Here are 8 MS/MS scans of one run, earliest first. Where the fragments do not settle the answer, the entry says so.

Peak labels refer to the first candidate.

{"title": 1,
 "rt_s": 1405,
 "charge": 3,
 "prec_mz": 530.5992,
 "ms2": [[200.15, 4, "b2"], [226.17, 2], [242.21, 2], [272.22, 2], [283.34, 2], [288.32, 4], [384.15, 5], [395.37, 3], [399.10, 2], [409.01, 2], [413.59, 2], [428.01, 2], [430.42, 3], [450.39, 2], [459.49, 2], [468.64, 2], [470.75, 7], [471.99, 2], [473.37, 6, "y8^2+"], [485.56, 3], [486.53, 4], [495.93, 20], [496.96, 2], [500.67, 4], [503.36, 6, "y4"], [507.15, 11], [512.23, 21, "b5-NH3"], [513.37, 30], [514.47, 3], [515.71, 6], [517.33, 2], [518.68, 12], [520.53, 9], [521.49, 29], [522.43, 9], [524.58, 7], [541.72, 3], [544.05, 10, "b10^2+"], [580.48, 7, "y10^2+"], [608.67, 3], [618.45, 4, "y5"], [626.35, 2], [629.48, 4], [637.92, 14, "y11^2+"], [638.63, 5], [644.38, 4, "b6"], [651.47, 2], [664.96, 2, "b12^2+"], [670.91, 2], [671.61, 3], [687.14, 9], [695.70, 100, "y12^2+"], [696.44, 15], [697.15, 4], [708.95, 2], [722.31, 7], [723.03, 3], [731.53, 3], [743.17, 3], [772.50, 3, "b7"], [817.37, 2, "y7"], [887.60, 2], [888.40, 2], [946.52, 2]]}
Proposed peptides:
- AKDDVDKAQDELNK isolated at M+1 (99%)

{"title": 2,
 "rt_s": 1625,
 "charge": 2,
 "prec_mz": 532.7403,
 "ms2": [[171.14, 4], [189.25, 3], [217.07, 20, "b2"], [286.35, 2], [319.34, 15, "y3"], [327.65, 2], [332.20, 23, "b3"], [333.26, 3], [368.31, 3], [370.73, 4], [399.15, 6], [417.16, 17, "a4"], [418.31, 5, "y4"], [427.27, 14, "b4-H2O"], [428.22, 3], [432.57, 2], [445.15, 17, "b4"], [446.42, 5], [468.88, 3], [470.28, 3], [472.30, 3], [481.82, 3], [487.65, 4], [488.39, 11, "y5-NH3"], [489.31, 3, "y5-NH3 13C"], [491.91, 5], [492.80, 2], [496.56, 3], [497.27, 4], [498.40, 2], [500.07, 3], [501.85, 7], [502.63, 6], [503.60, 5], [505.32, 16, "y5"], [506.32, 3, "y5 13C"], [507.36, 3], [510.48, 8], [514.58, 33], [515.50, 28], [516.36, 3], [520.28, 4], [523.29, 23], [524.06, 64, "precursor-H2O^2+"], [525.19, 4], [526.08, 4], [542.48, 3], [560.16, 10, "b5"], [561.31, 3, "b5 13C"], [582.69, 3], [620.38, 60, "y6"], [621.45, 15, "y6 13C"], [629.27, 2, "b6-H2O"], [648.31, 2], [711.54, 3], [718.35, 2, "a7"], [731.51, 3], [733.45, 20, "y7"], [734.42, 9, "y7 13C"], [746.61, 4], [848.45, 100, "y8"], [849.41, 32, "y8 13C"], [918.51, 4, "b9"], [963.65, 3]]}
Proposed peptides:
- TN(+0.98)DIDSVGDK (95%)

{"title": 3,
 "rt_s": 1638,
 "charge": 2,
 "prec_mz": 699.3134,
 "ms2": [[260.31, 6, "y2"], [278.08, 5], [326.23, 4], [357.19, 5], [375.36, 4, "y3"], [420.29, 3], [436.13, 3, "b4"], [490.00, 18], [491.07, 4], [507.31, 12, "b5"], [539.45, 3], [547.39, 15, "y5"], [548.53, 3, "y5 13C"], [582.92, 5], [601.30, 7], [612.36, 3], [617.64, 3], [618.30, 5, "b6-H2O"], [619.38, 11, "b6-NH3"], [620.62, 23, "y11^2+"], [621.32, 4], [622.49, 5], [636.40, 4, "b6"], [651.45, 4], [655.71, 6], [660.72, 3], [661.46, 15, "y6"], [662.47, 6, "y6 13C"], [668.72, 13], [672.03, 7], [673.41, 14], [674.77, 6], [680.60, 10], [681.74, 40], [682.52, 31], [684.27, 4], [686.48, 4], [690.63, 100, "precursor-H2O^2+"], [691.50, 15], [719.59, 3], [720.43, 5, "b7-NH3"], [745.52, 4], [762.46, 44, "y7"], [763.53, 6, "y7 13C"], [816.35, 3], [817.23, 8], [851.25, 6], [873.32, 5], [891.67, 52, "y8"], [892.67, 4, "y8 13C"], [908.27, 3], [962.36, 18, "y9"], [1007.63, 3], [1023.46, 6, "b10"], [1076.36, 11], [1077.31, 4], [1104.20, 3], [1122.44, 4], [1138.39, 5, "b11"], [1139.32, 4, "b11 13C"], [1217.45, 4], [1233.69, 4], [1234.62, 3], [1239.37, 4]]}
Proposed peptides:
- GTYNAQ(+0.98)TNGDDLK (98%)

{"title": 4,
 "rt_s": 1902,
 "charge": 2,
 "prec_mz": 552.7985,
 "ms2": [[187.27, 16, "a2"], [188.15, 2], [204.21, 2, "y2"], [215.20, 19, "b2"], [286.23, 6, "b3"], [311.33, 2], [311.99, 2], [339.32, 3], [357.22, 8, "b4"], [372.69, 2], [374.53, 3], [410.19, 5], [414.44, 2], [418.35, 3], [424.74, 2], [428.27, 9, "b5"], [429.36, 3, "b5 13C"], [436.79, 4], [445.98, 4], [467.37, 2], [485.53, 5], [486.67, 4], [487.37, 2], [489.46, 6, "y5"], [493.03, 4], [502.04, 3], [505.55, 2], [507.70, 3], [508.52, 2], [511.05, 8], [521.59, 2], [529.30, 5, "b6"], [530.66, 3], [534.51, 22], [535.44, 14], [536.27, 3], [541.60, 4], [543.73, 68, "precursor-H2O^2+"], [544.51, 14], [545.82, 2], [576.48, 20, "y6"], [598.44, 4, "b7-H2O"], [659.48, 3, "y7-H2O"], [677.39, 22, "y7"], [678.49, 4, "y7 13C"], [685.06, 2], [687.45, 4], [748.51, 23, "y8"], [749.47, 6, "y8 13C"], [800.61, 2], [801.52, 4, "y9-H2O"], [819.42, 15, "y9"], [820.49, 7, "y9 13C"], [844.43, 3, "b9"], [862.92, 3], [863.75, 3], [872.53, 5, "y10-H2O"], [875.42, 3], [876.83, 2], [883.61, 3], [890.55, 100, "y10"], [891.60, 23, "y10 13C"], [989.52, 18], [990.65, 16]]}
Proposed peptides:
- TIAAATSDLGGK (99%)

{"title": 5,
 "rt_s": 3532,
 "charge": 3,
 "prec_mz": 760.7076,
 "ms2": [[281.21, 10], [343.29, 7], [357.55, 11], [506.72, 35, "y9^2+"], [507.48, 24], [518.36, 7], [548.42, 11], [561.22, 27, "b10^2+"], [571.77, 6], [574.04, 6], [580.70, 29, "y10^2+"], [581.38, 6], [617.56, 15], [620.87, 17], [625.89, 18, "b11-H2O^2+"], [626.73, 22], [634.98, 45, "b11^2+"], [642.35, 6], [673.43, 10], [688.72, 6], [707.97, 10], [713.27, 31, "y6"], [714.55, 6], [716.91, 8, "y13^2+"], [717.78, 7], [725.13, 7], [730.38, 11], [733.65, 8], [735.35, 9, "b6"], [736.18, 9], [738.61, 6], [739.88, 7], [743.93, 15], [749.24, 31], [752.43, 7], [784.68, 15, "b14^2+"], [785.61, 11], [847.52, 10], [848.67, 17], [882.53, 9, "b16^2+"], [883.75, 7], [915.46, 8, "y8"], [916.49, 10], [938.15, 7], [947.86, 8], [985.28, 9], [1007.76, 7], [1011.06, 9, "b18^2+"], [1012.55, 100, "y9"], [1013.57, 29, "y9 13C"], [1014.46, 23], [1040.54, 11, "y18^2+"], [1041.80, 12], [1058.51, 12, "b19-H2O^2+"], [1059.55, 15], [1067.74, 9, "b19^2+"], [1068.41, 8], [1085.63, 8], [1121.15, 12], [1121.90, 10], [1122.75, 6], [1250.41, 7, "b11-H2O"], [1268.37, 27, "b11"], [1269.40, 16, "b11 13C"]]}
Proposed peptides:
- AEYKN(+0.98)QLGTDFPSDPVEQLK (55%)
- AEYKNQ(+0.98)LGTDFPSDPVEQLK (40%)

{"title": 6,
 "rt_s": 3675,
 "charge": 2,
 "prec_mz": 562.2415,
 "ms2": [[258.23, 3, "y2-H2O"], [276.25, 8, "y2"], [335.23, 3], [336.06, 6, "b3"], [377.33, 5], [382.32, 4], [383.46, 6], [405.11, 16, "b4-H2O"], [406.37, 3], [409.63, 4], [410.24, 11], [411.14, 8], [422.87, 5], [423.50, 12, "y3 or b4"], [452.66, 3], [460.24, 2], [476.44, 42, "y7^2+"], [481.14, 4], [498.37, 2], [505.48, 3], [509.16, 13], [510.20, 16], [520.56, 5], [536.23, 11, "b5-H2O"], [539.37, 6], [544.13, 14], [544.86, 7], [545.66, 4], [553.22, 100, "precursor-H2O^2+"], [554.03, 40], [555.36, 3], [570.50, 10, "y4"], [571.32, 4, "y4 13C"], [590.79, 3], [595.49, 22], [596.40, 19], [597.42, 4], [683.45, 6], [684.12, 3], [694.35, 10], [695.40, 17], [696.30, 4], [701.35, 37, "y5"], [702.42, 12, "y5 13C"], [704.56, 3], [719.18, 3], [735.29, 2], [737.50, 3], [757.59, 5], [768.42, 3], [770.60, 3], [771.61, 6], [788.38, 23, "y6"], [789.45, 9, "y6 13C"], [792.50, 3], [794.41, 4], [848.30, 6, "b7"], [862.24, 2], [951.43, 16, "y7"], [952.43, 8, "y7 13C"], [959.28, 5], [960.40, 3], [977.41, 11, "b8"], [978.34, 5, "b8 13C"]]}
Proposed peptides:
- GN(+0.98)YSMFFEK (98%)

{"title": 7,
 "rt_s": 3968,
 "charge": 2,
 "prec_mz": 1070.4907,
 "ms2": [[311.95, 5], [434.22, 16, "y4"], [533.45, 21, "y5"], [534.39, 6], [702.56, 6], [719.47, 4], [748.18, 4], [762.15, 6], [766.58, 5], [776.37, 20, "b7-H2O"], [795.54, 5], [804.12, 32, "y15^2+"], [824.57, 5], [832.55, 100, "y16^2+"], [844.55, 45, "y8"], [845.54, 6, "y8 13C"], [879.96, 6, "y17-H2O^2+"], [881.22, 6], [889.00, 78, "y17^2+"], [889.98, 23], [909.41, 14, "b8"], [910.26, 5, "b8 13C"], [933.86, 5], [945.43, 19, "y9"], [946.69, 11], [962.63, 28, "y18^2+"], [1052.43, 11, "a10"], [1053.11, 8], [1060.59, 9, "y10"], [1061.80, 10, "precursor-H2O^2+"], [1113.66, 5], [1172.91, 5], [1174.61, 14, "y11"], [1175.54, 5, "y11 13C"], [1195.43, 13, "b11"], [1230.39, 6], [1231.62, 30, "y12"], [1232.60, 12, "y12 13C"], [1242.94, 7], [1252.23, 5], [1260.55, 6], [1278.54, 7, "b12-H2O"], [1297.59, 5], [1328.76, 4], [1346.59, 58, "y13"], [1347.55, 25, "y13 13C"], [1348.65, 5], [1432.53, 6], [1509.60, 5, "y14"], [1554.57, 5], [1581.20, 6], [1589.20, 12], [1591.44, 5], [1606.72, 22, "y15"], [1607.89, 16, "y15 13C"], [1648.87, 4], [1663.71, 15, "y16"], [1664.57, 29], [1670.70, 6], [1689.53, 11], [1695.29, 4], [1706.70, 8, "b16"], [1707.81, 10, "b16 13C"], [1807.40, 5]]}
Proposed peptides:
- ESFLGPYN(+0.98)GNDTPDVVTEGK (95%)

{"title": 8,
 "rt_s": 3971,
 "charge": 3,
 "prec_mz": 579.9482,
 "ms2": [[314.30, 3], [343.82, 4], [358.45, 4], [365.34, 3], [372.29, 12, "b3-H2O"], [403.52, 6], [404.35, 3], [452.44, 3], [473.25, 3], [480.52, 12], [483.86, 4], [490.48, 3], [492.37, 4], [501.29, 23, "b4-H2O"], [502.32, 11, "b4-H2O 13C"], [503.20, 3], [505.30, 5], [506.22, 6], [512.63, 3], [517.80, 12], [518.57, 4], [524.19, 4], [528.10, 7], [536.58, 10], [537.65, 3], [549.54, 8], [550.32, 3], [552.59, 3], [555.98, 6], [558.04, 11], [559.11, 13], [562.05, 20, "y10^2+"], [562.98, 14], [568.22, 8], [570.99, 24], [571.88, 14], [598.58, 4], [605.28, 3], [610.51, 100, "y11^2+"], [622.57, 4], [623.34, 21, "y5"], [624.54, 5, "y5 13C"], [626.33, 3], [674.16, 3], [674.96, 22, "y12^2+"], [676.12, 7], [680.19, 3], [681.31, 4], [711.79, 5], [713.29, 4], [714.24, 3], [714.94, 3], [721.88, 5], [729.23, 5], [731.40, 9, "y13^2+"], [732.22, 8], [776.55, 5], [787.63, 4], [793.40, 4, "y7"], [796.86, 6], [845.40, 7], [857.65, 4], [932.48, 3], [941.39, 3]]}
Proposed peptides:
- EFIQ(+0.98)PISEGIEEAM(+15.99)K (95%)

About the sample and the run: Pellets sonicated, supernatant proteins enriched with StrataClean beads; SDS-PAGE lanes cut and in-gel digested (pairwise pellets: S-Trap plus basic pH RP fractionation). C18 nanoLC 100 min gradient, CID on LTQ Orbitrap, Orbitrap Velos Pro or Orbitrap Elite. Digest: trypsin. Method used for fragmentation: CID. Fragment m/z values are accurate only to about 0.5.